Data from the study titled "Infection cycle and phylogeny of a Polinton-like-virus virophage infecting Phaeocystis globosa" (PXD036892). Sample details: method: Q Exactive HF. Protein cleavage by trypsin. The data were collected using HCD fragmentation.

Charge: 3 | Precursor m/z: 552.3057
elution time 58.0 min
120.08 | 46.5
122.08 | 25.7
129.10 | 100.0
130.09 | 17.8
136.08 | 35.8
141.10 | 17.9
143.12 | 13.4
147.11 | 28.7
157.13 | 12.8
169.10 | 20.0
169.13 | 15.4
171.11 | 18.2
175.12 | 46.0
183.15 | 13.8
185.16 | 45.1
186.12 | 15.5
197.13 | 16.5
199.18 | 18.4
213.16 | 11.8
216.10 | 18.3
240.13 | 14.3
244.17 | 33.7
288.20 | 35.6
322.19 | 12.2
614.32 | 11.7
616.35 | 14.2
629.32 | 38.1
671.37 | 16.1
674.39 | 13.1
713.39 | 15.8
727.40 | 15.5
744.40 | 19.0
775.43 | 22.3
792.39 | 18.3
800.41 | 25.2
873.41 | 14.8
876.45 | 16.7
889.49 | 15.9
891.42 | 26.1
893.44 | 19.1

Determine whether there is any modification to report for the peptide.
Nope.

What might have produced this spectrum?
KGEIGELKEELANPK
P(correct): 0.98

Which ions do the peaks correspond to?
y_1 +K (147.11); y_2 +P (244.17); y_6 (671.37); y_7 +E (800.41); b_2 +KG (186.12); b_6 (614.32); b_7 +L (727.40); y_1-H2O (129.10); y_1-NH3 (130.09); b_2-NH3 (169.10)

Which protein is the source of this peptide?
Clathrin/coatomer adaptor adaptin-like N-terminal domain-containing protein (PANT1444_LOCUS19258, A0A7S0NE38, Phaeocystis antarctica), residues 46 to 60.

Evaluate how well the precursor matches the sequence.
Calculated m/z: 552.3052; error: +0.9 ppm.

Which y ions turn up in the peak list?
y1, y2, y6 and y7.